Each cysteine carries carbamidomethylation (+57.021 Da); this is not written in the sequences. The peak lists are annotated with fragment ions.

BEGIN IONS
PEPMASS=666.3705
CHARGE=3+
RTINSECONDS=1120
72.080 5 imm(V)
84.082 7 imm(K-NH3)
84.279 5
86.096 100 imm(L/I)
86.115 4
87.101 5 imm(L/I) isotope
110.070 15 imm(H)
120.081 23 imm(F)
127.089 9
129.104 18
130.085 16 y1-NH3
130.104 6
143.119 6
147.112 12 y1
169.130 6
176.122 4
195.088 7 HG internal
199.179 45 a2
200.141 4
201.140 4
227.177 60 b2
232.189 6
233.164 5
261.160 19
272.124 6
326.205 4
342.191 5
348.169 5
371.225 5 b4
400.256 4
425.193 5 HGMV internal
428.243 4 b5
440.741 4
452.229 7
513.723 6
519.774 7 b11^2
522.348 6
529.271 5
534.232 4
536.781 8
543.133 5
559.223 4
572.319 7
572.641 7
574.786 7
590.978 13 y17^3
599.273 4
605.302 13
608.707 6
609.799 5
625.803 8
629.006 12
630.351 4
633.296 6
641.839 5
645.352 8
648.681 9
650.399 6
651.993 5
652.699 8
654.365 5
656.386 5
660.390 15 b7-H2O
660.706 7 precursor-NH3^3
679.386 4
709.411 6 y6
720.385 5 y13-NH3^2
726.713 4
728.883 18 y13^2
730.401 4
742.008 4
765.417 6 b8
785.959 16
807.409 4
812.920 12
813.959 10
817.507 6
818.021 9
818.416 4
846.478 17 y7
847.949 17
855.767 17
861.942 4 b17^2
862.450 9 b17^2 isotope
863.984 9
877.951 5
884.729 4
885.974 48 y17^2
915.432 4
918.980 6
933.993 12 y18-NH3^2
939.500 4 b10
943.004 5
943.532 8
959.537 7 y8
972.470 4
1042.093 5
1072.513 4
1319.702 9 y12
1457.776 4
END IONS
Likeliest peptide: ILGSGIHSSSVLHGMVFKK
Est. probability: 99%
Alternative assignments: -
Modifications: none | Chemical formula: C90H149N25O24S | Calculated monoisotopic mass: 1996.0928 Da | Mass error: -1.6 ppm | Explained intensity: 52% | Cleavages seen: 12 of 18

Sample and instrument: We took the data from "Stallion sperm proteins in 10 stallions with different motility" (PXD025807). Organism(s): Equus caballus. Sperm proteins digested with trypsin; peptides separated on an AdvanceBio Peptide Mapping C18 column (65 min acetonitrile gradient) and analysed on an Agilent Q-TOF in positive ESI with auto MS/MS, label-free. The sample: material: spermatozoa; method: reversed-phase UHPLC, positive ESI, Q-TOF, auto MS/MS, label-free. Proteolysis: trypsin. The peptide ions were fragmented by CID.